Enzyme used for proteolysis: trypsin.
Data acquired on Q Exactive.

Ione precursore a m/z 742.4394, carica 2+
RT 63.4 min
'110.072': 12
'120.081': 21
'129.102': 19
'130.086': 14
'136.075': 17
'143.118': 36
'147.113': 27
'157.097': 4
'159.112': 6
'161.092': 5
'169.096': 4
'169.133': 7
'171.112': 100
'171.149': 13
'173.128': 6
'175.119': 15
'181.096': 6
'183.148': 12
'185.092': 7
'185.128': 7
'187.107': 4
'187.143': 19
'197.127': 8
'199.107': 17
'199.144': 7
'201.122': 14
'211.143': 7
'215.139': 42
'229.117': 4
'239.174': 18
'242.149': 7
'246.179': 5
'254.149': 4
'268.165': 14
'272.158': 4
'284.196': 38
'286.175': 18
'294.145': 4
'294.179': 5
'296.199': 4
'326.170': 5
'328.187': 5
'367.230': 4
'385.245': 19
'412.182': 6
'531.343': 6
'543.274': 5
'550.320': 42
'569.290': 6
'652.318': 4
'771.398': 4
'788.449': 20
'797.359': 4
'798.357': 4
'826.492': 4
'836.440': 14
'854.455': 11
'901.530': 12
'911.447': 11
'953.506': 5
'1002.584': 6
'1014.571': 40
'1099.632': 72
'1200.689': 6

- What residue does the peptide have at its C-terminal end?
  Lysine, symbol K.

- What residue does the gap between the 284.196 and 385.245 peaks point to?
  The separation is 101.049, consistent with threonine (T) at residue mass 101.048.

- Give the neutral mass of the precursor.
  The expression (m/z − 1.00728) × 2 evaluates to 1482.864 Da.

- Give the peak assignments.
  147.113 [y1 +K], 246.179 [y2 +V], 531.343 [y5 +TAL], 788.449 [y7 +EQ], 901.530 [y8 +I], 1002.584 [y9 +T], 1099.632 [y10 +P], 550.320 [y10(2+)], 1200.689 [y11 +T], 171.112 [b2 +VA], 284.196 [b3 +L], 385.245 [b4 +T], 129.102 [y1-18], 130.086 [y1-17], 367.230 [b4-18], 143.118 [a2], 181.096 [TP-18 internal], 185.128 [AL internal], 187.143 [LT-28 internal], 197.127 [LT-18 internal], 199.107 [TP internal], 215.139 [LT internal], 268.165 [ALT-18 internal], 286.175 [ALT internal], 569.290 [PTIEQ internal]

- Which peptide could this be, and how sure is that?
  * VALTPTIEQTALVK	firm

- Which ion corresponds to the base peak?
  For m/z 171.112, the assignment is b2: the first 2 residues (VA), charge 1+.